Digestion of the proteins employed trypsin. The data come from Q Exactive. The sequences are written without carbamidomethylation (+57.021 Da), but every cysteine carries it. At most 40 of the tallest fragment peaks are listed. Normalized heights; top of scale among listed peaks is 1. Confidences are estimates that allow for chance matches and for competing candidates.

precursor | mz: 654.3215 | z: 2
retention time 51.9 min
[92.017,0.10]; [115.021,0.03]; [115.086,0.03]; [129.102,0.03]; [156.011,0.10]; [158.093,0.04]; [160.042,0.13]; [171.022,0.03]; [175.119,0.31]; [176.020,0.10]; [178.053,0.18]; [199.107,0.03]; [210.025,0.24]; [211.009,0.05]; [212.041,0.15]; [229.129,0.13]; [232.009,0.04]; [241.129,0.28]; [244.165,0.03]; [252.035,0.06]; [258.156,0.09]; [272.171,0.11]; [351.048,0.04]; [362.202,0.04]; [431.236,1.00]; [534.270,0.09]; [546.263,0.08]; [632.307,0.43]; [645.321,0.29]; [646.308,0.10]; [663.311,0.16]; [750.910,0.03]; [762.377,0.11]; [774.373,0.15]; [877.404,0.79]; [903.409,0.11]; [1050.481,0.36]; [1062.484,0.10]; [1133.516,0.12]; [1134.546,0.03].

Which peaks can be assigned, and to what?
ion	m/z
y1	175.119
y4	431.236
y5	546.263
y7	774.373
y8	903.409
y9	1050.481
b2	258.156
b4	534.270
b5	663.311
b6	762.377
b7	877.404
b9	1062.484
b10	1133.516
y1-17	158.093
y2-17	229.129
b2-17	241.129

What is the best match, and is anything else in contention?
TRFEEVDGQAR, probability 99%